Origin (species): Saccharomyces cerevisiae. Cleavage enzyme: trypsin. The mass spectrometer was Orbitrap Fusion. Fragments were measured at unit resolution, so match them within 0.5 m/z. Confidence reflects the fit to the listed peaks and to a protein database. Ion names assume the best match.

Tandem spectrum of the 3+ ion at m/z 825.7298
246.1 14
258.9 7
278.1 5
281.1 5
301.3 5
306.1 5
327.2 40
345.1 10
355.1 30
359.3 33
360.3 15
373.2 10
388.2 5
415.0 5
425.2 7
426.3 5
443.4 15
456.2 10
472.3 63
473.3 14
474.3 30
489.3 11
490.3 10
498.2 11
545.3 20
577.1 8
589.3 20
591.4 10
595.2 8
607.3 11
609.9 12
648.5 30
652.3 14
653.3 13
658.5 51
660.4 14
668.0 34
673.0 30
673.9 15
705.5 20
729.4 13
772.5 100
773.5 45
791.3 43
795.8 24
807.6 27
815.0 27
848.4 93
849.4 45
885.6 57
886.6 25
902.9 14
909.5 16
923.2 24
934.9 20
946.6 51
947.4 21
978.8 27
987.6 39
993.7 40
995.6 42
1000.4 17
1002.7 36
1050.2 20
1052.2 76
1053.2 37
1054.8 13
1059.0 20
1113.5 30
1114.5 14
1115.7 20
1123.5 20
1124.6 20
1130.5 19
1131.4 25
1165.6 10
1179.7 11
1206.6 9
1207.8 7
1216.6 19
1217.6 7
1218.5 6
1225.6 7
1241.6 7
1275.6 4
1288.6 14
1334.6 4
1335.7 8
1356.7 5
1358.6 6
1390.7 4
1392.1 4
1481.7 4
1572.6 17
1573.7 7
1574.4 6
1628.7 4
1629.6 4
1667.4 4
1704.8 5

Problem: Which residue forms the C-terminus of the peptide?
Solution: It is arginine (R).

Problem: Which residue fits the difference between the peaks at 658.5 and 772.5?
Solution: A residue mass of 114.0, that of asparagine (N), matches the observed gap of 114.0.

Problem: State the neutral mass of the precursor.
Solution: 2474.168 Da, found by subtracting 1.00728 from the m/z and multiplying the difference by 3.

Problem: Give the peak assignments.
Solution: {"772.5": "y6", "1052.2": "y17 2+", "472.3": "y4", "885.6": "y7", "658.5": "y5", "773.5": "y6 13C", "993.7": "b17-H2O 2+", "987.6": "y16 2+", "1002.7": "b17 2+", "359.3": "y3", "1113.5": "b10-H2O", "673.0": "y11 2+", "355.1": "b4-H2O", "474.3": "a5", "886.6": "y7 13C", "1131.4": "b10", "795.8": "b14 2+", "923.2": "y15 2+", "1059.0": "b18 2+", "1115.7": "b19 2+", "1050.2": "b18-H2O 2+", "1216.6": "y10", "1130.5": "y19 2+", "1572.6": "b14-H2O", "1000.4": "b9-H2O", "909.5": "b16 2+", "473.3": "y4 13C", "1114.5": "b10-H2O 13C", "246.1": "y2 or a3", "729.4": "y12 2+", "373.2": "b4", "1217.6": "y10 13C", "1241.6": "b11-H2O", "1356.7": "b12-H2O"}

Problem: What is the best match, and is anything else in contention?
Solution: ESGVEEEEELKDSEINE[Carbamidomethyl]ILAR, strong

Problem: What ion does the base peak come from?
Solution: The signal at m/z 772.5 corresponds to y6, namely the last 6 residues (NEILAR), charge 1+.

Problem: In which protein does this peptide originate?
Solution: Transcription regulatory protein SNF2 (SNF2, P22082), residues 1269 to 1289.